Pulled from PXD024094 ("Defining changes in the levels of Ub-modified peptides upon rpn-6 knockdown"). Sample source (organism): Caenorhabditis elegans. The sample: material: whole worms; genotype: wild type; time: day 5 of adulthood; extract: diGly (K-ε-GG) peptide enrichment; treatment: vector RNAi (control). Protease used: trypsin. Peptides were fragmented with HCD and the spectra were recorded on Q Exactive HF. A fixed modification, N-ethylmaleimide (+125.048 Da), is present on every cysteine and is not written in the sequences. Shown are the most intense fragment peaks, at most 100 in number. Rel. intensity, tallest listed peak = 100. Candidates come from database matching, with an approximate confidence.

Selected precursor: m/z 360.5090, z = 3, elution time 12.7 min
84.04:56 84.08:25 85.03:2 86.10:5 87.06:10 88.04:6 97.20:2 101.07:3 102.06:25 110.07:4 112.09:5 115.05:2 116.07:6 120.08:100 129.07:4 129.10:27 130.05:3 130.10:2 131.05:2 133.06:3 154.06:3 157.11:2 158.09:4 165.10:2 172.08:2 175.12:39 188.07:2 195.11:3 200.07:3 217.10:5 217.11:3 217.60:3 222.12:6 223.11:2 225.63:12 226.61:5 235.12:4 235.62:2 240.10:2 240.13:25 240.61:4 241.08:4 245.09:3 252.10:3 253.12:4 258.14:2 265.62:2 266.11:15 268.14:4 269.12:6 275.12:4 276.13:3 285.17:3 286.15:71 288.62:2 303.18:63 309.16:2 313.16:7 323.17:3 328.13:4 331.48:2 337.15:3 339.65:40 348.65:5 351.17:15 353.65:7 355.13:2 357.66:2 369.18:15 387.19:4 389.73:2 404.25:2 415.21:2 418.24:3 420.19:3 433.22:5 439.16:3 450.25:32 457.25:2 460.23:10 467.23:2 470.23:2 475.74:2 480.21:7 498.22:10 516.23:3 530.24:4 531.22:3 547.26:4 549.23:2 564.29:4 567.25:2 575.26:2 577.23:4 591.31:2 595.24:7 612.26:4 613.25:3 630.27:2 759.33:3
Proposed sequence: EKEENFQR
Certainty: 99%
Mods: none
Theoretical neutral mass: 1078.5043 Da
Precursor error: +0.8 ppm
Matched intensity: 63%
Bonds covered: 7 of 7
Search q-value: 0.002
Protein's organism: Caenorhabditis elegans
Neutral mass: 1078.505 Da
Termini: one end was not made by the enzyme
What each peak is:
84.04  E-18 immonium
84.08  K-17 immonium
87.06  N immonium
101.07  Q immonium
102.06  a1
112.09  R-17 immonium
120.08  F immonium
157.11  y1-18
158.09  y1-17
175.12  y1
217.11  y3-17^2
225.63  y3^2
240.13  b2-18
258.14  b2
276.13  FQ internal
285.17  y2-18
286.15  y2-17
303.18  y2
369.18  b3-18
387.19  b3
433.22  y3-17
450.25  y3
467.23  y7-17^2
475.74  y7^2
498.22  b4-18
516.23  b4
547.26  y4-17
564.29  y4
612.26  b5-18
613.25  b5-17
630.27  b5
759.33  b6-18